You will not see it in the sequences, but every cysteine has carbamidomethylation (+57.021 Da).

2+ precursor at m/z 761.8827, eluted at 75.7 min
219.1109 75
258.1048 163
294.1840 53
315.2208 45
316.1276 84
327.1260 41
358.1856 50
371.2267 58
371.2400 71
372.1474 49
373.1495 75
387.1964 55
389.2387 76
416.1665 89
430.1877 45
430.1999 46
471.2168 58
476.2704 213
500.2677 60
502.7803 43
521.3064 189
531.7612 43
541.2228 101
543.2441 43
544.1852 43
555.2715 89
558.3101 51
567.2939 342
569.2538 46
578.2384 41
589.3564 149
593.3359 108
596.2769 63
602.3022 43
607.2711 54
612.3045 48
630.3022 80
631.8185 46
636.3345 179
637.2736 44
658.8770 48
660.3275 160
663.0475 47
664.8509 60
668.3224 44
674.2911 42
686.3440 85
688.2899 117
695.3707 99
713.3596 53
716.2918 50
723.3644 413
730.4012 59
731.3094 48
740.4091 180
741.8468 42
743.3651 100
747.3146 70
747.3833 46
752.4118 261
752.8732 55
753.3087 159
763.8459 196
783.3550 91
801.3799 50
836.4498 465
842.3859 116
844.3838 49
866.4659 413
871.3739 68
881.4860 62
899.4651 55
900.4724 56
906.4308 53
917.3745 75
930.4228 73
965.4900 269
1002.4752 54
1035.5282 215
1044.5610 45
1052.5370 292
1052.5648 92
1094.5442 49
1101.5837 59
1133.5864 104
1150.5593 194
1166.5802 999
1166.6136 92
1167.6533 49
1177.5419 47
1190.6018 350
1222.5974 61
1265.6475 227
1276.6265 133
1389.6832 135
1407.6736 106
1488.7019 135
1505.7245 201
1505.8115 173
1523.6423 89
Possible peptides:
1) DAAVNWNYLSEIK (confidence 99%)
Elemental formula: C69H103N17O22
Calculated mass: 1521.7464 Da
Matched intensity: 28%
Precursor neutral mass: 1521.751 Da
Peak labels: 258.1048 = b(3) | 371.2267 = y(3)-18 | 389.2387 = y(3) | 471.2168 = b(5) | 476.2704 = y(4) | 589.3564 = y(5) | 660.3275 = y(11)-17^2 | 752.4118 = y(6) | 752.8732 = precursor-18^2 | 866.4659 = y(7) | 917.3745 = b(8)-17 | 1052.5370 = y(8) | 1166.5802 = y(9) | 1265.6475 = y(10)

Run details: The enzyme used for digestion was trypsin. The experiment used timsTOF Pro as its mass spectrometer.